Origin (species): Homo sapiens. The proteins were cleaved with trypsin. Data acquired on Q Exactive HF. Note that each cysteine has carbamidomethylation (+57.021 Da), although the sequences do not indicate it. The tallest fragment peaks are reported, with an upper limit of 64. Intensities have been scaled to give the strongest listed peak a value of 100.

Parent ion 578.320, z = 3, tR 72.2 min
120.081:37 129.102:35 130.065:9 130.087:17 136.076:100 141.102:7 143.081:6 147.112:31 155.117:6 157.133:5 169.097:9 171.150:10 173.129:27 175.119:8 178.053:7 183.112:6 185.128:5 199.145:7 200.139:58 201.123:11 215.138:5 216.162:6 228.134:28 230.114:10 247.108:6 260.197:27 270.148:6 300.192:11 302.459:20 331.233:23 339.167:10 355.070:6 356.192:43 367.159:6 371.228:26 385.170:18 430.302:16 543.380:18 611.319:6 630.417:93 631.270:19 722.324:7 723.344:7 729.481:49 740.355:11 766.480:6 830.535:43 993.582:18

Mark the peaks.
[(147.11, "y1 +K"), (260.20, "y2 +I"), (331.23, "y3 +A"), (430.30, "y4 +V"), (543.38, "y5 +L"), (630.42, "y6 +S"), (729.48, "y7 +V"), (830.54, "y8 +T"), (993.58, "y9 +Y"), (228.13, "b2 +NL"), (356.19, "b3 +Q"), (611.32, "b6 +PAS"), (740.36, "b7 +E"), (129.10, "y1-H2O"), (130.09, "y1-NH3"), (339.17, "b3-NH3"), (200.14, "a2"), (141.10, "internal-PA-CO"), (157.13, "internal-AI-CO"), (169.10, "internal-PA"), (173.13, "internal-TV-CO"), (183.11, "internal-TV-H2O"), (185.13, "internal-AI"), (201.12, "internal-TV"), (300.19, "internal-VSL"), (371.23, "internal-SLVA"), (385.17, "internal-PASE"), (136.08, "Y immonium")]

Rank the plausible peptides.
NLQPASEYTVSLVAIK
Conf.: confident

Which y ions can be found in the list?
y1, y2, y3, y4, y5, y6, y7, y8 and y9.